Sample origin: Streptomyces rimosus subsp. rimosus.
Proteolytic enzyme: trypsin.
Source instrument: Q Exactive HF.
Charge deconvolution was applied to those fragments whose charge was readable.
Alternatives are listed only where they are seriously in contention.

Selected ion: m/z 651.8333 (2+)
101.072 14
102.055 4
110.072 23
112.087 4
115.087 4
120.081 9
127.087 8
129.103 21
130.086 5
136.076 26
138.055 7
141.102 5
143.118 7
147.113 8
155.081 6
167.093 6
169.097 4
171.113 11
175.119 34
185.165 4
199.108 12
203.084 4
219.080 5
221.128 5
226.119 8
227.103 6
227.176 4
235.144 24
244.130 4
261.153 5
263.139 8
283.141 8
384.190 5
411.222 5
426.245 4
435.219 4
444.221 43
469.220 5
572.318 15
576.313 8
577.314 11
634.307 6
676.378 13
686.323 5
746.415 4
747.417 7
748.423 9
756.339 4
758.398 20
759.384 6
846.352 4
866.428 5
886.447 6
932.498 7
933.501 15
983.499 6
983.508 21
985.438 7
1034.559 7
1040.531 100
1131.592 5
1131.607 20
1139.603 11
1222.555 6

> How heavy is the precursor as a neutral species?
Computed: 1301.652 Da. Method: (m/z − 1.00728) × 2.

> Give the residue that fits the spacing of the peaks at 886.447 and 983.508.
Peak-to-peak difference 97.061; matches proline (P), residue mass 97.053.

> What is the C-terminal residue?
R = arginine.

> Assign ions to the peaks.
101.07 [imm(Q)]; 112.09 [imm(R-NH3)]; 127.09 [internal GP-CO]; 136.08 [imm(Y)]; 155.08 [internal GP]; 175.12 [y1]; 226.12 [internal PQ]; 235.14 [a2]; 263.14 [b2]; 283.14 [internal GPQ]; 435.22 [y7-NH3++]; 444.22 [y4]; 469.22 [internal GPQW]; 572.32 [y5]; 758.40 [y6]; 886.45 [y7]; 983.51 [y8]; 1040.53 [y9]; 1139.60 [y10]

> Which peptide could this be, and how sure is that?
1. YVGPQWKPGDR [confident]

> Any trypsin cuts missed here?
The peptide contains none.